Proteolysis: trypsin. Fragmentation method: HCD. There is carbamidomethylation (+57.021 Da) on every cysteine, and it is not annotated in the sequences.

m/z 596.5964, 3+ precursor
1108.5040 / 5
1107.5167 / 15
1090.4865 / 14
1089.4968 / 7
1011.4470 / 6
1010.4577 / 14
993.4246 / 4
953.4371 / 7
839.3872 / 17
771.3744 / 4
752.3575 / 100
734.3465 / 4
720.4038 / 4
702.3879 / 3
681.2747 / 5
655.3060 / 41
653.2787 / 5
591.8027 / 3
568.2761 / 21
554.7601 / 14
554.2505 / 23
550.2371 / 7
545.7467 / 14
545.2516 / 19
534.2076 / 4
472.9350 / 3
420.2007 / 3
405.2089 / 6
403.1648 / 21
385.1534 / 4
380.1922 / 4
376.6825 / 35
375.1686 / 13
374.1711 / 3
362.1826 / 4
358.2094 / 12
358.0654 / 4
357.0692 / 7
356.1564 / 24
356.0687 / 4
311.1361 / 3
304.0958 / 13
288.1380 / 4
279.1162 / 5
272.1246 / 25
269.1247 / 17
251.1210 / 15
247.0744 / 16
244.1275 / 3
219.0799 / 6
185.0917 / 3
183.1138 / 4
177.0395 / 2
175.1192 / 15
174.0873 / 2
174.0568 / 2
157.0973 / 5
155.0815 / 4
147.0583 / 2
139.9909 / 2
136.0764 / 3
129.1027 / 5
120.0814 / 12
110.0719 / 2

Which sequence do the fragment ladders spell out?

The precursor ion (m/z 596.5964, charge 3+) has a neutral mass of 1786.767 Da.

y ladder from the C-terminus, baseline water + proton = 19.018:
y1 175.1192: +156.1014 = R
y3 405.2089: +230.0897 = a gap that fits E + T, or M + V (order open)
y4 568.2761: +163.0672 = Y
y5 655.3060: +87.0299 = S
y6 752.3575: +97.0515 = P
y7 839.3872: +87.0297 = S
y8 953.4371: +114.0499 = N
y9 1010.4577: +57.0206 = G
y10 1107.5167: +97.0590 = P
Between the last y ion and the whole peptide (MH+): 680.26 = residues not identified by this step

Start at 1.007 (a proton) and follow the b series from the N-terminus:
b2 247.0744: +246.0671 = a gap that fits D + M (order open)
b3 304.0958: +57.0214 = G
b4 403.1648: +99.0690 = V
b5 534.2076: +131.0428 = M
b6 681.2747: +147.0671 = F

Partial sequence: <246.0671>GVMFPGNSPSY<230.0897>R.

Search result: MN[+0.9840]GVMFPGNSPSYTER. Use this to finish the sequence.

Gap 246.0671 -> MN[+0.9840] (246.067)
Gap 230.0897 -> TE (230.090)
Whole peptide: calculated 1786.765 Da, measured 1786.767.

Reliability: high, 99%
Peak labels: F immonium = 120.0814 | int GV-28 = 129.1027 | Y immonium = 136.0764 | int PG = 155.0815 | int GV = 157.0973 | y1 = 175.1192 | int SP = 185.0917 | a2 = 219.0799 | b2 = 247.0744 | int MF-28 = 251.1210 | int PGN = 269.1247 | int N[+0.9840]GV = 272.1246 | int MF = 279.1162 | int GVM = 288.1380 | b3 = 304.0958 | int PGNS = 356.1564 | a4 = 375.1686 | y6^2+ = 376.6825 | b4-18 = 385.1534 | b4 = 403.1648 | y3 = 405.2089 | y7^2+ = 420.2007 | b5 = 534.2076 | y10-18^2+ = 545.2516 | y10-17^2+ = 545.7467 | y10^2+ = 554.2505 | y4 = 568.2761 | a6 = 653.2787 | y5 = 655.3060 | b6 = 681.2747 | y6-18 = 734.3465 | y6 = 752.3575 | y7 = 839.3872 | y8 = 953.4371 | y9-17 = 993.4246 | y9 = 1010.4577 | y10-18 = 1089.4968 | y10-17 = 1090.4865 | y10 = 1107.5167